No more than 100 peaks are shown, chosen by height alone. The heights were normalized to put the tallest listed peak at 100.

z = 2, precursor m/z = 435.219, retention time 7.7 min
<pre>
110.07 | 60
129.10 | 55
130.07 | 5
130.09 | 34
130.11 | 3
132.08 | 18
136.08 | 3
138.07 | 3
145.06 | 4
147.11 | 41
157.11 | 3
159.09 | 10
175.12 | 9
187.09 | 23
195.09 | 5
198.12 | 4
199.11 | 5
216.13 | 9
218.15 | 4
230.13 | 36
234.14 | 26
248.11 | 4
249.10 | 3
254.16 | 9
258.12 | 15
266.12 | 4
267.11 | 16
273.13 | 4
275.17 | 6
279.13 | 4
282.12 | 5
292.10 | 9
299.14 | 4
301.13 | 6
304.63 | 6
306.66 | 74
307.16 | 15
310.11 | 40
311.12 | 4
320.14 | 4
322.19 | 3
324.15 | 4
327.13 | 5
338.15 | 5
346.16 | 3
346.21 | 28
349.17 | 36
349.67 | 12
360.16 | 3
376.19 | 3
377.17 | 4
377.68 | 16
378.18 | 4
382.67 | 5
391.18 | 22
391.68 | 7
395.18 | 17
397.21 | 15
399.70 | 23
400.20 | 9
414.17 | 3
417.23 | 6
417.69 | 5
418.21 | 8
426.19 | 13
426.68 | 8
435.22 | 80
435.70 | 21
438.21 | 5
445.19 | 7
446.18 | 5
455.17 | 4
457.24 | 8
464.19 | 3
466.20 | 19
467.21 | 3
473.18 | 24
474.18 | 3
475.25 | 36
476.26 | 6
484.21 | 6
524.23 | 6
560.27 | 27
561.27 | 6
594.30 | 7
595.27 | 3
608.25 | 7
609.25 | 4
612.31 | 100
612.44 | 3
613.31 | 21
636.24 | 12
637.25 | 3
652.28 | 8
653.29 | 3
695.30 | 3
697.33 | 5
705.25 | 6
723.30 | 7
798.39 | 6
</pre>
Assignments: 147.11 -> y1 +K, 218.15 -> y2 +A, 275.17 -> y3 +G, 346.21 -> y4 +A, 475.25 -> y5 +E, 612.31 -> y6 +H, 306.66 -> y6++, 798.39 -> y7 +W, 399.70 -> y7++, 258.12 -> b2 +AW, 395.18 -> b3 +H, 524.23 -> b4 +E, 652.28 -> b6 +AG, 129.10 -> y1-H2O, 130.09 -> y1-NH3, 457.24 -> y5-H2O, 594.30 -> y6-H2O, 391.18 -> y7-NH3++, 230.13 -> a2, 249.10 -> int(HE-H2O), 267.11 -> int(HE), 320.14 -> int(HEA-H2O), 324.15 -> int(WH), 338.15 -> int(HEA), 110.07 -> Imm-H, 159.09 -> Imm-W, 130.11 -> y1-H2O isotope, 307.16 -> y6++ isotope, 391.68 -> y7-NH3++ isotope, 400.20 -> y7++ isotope, 476.26 -> y5 isotope, 613.31 -> y6 isotope, 653.29 -> b6 isotope
Peptide: AWHEAGAK (0.99)
Chemical formula: C39H56N12O11 | Theoretical neutral mass: 868.4192 Da | Explained intensity: 52% | Cleavages seen: 7 of 7 | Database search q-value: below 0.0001 | Source protein: Enoyl-[acyl-carrier-protein] reductase [NADH] (Amuc_1642, B2UM18) | Position in protein: 29-36 | Protein's organism: Akkermansia muciniphila | Residues the ladder does not order: none
Likely co-fragmented peptide: DGHYYSK, 2+, precursor 435.19. Ions: 234.14 -> y2, 310.11 -> b3, 397.21 -> y3, 473.18 -> b4, 560.27 -> y4, 636.24 -> b5

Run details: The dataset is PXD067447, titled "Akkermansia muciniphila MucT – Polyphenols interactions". Sample organism: Akkermansia muciniphila ATCC BAA-835. Sample conditions: strain: MucT (ATCC BAA-835); material: cells; medium: basal medium; treatment: vehicle control; time: 12 h. Proteins were proteolysed with trypsin. Mass spectrometer Orbitrap Exploris 480, fragmentation HCD.